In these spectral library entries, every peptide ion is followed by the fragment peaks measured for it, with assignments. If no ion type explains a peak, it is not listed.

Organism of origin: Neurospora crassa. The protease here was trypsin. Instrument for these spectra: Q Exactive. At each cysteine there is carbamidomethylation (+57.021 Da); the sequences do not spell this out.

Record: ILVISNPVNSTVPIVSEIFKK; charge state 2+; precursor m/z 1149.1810
1658.9550, 0.127 <y15 13C>
1657.9520, 0.112 <y15>
1461.8290, 0.086 <y13>
1347.7970, 0.069 <y12>
1260.7640, 0.056 <y11>
1159.7111, 0.085 <y10>
1060.6390, 0.545 <y9>
850.5050, 0.084 <y7>
751.4350, 0.123 <y6>
639.3720, 0.116 <int(PIVSEI)>
535.3580, 0.071 <y4>
526.2850, 0.141 <int(PIVSE)>
439.3240, 0.060 <b4>
422.2770, 0.110 <y3>
414.2330, 0.051 <int(VISN)>
413.2760, 0.067 <int(LVIS)>
411.3320, 0.047 <a4>
398.2030, 0.102 <int(SNPV)>
326.2430, 0.706 <b3>
315.1640, 0.068 <int(ISN)>
311.1710, 0.226 <int(NPV)>
310.2120, 0.112 <int(VPI)>
300.1910, 0.060 <int(VIS)>
297.1560, 0.118 <int(ISN-H2O)>
276.1700, 0.104 <int(FK)>
275.2070, 0.056 <y2>
227.1750, 1.000 <b2>
213.1600, 0.208 <int(LV)>
211.1440, 0.114 <int(PI)>
202.0820, 0.075 <int(SN)>
201.1240, 0.080 <int(IS)>
199.1800, 0.280 <a2>
197.1280, 0.077 <int(PV)>
185.1650, 0.150 <int(LV-CO)>
183.1490, 0.097 <int(PI-CO)>
183.1130, 0.043 <int(IS-H2O)>
169.1330, 0.111 <int(PV-CO)>
147.1130, 0.065 <y1>
129.1020, 0.200 <y1-H2O>
120.0810, 0.074 <immonium F>
How sure: 99%